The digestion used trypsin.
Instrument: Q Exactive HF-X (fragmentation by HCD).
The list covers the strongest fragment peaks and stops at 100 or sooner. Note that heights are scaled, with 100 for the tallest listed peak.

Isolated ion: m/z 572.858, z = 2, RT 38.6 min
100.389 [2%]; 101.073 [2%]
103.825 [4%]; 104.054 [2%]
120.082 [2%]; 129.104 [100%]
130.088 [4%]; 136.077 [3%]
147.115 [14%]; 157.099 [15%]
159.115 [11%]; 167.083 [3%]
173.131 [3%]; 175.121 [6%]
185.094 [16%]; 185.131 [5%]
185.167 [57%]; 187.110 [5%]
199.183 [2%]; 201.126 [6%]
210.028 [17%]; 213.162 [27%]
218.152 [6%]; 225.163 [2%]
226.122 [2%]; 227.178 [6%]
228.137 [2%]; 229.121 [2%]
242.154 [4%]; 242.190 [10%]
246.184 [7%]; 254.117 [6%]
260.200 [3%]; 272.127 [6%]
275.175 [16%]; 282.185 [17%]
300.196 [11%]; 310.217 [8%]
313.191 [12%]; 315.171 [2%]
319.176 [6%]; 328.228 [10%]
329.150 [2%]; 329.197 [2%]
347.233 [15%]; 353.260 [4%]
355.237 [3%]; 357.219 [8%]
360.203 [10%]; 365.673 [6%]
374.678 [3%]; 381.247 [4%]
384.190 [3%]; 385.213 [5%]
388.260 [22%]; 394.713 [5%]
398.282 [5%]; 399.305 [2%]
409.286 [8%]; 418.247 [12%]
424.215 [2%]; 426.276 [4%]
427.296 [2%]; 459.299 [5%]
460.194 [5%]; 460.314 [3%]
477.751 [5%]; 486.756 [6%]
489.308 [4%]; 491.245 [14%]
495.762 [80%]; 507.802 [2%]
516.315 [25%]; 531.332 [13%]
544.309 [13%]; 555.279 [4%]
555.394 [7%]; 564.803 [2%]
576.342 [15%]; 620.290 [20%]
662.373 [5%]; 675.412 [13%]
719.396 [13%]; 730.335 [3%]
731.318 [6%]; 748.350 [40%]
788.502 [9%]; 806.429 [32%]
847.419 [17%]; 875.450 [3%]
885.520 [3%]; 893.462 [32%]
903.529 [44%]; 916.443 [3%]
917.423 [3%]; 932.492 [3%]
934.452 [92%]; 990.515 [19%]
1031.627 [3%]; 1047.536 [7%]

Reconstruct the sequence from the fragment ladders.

For the precursor at m/z 572.858 in charge state 2+, the neutral mass is 1143.701 Da.

y series, read from the C-terminus, starting from water plus a proton (19.018):
y1 147.115: +128.097 = K
y2 260.200: +113.085 = L/I
y ion 388.260: +128.060 = possibly Q, or A + G (order not shown)
y ion 489.308: +101.048 = T
y ion 576.342: +87.034 = S
y ion 675.412: +99.070 = V
y ion 788.502: +113.090 = L/I
y ion 903.529: +115.027 = D
y ion 1031.627: +128.098 = K
Remaining mass between the last y ion and MH+: 113.08 = L/I

b ions read from the N-terminal end; the starting point is a proton (1.007):
b2 242.190: +241.183 = possibly K + L/I (order not shown)
b3 357.219: +115.029 = D
b ion 885.520: +528.301 = a gap (residues unknown)
What is left from the last b ion to MH+ less water: 241.18 = possibly K + L/I (order not shown)

Sequence with mass gaps: LKDLVST[128.060 Da]LK. Leu and Ile weigh the same, so both are written L.

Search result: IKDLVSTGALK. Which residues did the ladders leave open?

GA weighs 128.059, for the gap of 128.060.
The whole peptide comes to 1143.686 Da, against 1143.701 measured.

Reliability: 0.99
Annotated peaks: y1 = 147.115, y2 = 260.200, y4 = 388.260, y5 = 489.308, y6 = 576.342, y7 = 675.412, y8 = 788.502, y9 = 903.529, y10 = 1031.627, y10++ = 516.315, b2 = 242.190, b3 = 357.219, b9 = 885.520, y1-H2O = 129.104, y1-NH3 = 130.088, y10-NH3++ = 507.802, b2-NH3 = 225.163
Another precursor seems to contribute: GVPSSGMIVSGR, charge 2, m/z 573.81; its peaks: b2 = 157.099, y1 = 175.121, y3 = 319.176, y4 = 418.247, y5 = 531.332, y6 = 662.373, y7 = 719.396, y8 = 806.429, y9 = 893.462, y10 = 990.515